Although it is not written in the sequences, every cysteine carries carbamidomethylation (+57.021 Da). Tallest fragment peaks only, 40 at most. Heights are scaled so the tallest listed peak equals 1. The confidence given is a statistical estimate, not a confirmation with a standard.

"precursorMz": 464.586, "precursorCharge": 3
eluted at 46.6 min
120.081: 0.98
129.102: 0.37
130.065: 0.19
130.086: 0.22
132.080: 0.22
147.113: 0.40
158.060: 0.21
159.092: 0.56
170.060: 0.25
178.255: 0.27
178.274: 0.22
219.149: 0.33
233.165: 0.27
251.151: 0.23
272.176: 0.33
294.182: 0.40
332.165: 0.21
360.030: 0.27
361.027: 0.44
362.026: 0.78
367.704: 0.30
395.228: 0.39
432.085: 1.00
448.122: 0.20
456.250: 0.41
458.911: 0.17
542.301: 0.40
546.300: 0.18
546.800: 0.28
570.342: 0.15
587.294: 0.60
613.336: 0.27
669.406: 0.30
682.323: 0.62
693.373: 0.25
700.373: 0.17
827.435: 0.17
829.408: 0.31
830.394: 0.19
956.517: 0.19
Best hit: WLHKDVAFTFK
Chance of being right: 99%
Mods: none
Calculated monoisotopic mass: 1390.7398 Da
Share of listed intensity explained: 38%
Backbone bonds with an ion: 7 of 10
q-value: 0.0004
Source protein: Long-chain fatty acid transport protein 5 (Slc27a5, Q4LDG0)
Residues: 85-95
Protein's organism: Mus musculus
Residues whose order the peaks leave open: W1-L2, H3-K4, D5-V6
Labelled peaks:
120.081: 0.98 <F immonium>
129.102: 0.37 <y1-H2O>
130.065: 0.19 <unknown>
130.086: 0.22 <y1-NH3>
132.080: 0.22 <unknown>
147.113: 0.40 <y1>
158.060: 0.21 <unknown>
159.092: 0.56 <W immonium>
170.060: 0.25 <unknown>
178.255: 0.27 <unknown>
178.274: 0.22 <unknown>
219.149: 0.33 <unknown>
233.165: 0.27 <unknown>
251.151: 0.23 <unknown>
272.176: 0.33 <a2>
294.182: 0.40 <y2>
332.165: 0.21 <b5-NH3++>
360.030: 0.27 <unknown>
361.027: 0.44 <unknown>
362.026: 0.78 <unknown>
367.704: 0.30 <unknown>
395.228: 0.39 <y3>
432.085: 1.00 <unknown>
448.122: 0.20 <unknown>
456.250: 0.41 <unknown>
458.911: 0.17 <parent-NH3+++>
542.301: 0.40 <y4>
546.300: 0.18 <unknown>
546.800: 0.28 <y9++>
570.342: 0.15 <unknown>
587.294: 0.60 <unknown>
613.336: 0.27 <y5>
669.406: 0.30 <unknown>
682.323: 0.62 <unknown>
693.373: 0.25 <unknown>
700.373: 0.17 <unknown>
827.435: 0.17 <y7>
829.408: 0.31 <unknown>
830.394: 0.19 <unknown>
956.517: 0.19 <unknown>

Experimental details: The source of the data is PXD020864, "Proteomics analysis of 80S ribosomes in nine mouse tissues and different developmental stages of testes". Species: Mus musculus. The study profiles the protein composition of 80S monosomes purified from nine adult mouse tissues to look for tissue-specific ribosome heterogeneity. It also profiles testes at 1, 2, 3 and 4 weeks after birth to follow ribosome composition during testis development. Conditions of this sample: material: liver; time: adult; extract: 80S ribosome (monosome) proteins. The sample was digested using trypsin. Fragmentation: HCD; instrument: Orbitrap Fusion Lumos.